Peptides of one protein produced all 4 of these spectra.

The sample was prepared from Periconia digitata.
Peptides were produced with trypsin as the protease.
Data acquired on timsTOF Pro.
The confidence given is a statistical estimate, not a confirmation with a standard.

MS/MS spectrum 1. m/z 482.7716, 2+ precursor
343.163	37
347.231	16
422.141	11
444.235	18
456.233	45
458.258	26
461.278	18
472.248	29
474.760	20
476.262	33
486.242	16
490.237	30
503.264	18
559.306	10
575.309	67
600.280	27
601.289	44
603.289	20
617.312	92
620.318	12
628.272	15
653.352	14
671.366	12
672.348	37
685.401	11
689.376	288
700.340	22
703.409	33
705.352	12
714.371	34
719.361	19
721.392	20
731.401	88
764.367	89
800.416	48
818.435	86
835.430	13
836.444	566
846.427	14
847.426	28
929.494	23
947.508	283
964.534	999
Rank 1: KFNVELSK (99%)
Fragment annotation: y(4) (476.262) | y(6) (689.376) | y(7) (836.444) | b(6) (731.401) | b(7) (818.435) | y(4)-18 (458.258) | y(6)-18 (671.366) | y(6)-17 (672.348) | b(4)-17 (472.248) | b(5)-17 (601.289) | b(6)-17 (714.371) | b(7)-18 (800.416) | a(6) (703.409) | precursor (964.534)

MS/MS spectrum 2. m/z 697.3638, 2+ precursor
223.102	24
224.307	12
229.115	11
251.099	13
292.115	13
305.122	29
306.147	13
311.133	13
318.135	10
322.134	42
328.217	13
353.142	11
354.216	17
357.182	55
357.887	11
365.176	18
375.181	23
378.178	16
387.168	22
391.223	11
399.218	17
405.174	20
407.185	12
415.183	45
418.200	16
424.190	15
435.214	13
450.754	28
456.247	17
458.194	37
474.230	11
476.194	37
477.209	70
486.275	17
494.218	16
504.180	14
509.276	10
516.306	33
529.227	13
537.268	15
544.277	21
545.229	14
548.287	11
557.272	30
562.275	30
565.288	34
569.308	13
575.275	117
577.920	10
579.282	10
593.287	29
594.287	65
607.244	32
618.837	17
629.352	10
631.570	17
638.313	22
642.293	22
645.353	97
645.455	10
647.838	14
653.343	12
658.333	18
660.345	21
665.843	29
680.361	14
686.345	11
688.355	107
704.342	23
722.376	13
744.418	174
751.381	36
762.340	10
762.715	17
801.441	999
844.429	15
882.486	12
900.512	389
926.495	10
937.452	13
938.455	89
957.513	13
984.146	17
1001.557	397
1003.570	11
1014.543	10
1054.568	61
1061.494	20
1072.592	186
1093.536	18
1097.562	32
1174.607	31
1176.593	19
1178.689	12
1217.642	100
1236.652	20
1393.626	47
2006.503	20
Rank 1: ASYATVGVEELVR (99%)
Fragment annotation: y(4) (516.306) | y(5) (645.353) | y(6) (744.418) | y(7) (801.441) | y(8) (900.512) | y(8)^2+ (450.754) | y(9) (1001.557) | y(10) (1072.592) | b(3) (322.134) | b(5) (494.218) | b(6) (593.287) | y(8)-18 (882.486) | y(10)-18 (1054.568) | y(11)-18 (1217.642) | y(12)-17^2+ (653.343) | b(6)-18 (575.275) | precursor-18^2+ (688.355) | int VE (229.115) | int SY (251.099)

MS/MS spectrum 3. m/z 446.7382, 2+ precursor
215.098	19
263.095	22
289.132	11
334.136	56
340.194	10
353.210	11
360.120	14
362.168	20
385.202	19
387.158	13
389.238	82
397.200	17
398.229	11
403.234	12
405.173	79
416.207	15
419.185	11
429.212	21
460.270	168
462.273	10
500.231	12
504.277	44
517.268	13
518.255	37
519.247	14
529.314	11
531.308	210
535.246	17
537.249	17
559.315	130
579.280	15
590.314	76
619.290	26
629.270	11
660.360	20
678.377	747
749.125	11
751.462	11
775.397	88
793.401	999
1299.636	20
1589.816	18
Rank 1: VDFAALEK (99%)
Fragment annotation: y(3) (389.238) | y(4) (460.270) | y(5) (531.308) | y(6) (678.377) | y(7) (793.401) | y(7)^2+ (397.200) | b(2) (215.098) | b(3) (362.168) | y(6)-18 (660.360) | y(7)-18 (775.397) | int DFA (334.136) | int AALE (385.202) | int DFAA (405.173)

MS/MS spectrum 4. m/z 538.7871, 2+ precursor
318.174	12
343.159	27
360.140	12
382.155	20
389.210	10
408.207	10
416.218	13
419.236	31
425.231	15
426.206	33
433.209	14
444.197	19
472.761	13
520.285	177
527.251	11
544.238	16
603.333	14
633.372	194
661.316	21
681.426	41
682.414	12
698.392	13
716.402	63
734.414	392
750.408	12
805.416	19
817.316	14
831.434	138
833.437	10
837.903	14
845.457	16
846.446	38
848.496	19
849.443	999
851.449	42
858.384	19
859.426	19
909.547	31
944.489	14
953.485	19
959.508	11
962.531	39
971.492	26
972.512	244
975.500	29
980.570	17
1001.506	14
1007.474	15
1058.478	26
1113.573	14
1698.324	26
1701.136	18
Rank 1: NLDTLTMLR (99%)
Fragment annotation: y(3) (419.236) | y(4) (520.285) | y(5) (633.372) | y(6) (734.414) | y(7) (849.443) | y(7)^2+ (425.231) | y(8) (962.531) | b(3) (343.159) | b(4) (444.197) | y(6)-18 (716.402) | y(7)-18 (831.434) | y(7)-18^2+ (416.218) | y(8)-18^2+ (472.761) | b(4)-18 (426.206)

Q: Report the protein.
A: CRAL-TRIO domain-containing protein (PDIGIT_LOCUS12139, A0A9W4UQL7).

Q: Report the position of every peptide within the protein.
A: NLDTLTMLR (60-68), KFNVELSK (74-81), ASYATVGVEELVR (92-104), VDFAALEK (140-147).

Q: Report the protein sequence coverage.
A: 11% coverage, from 38 of 352 residues.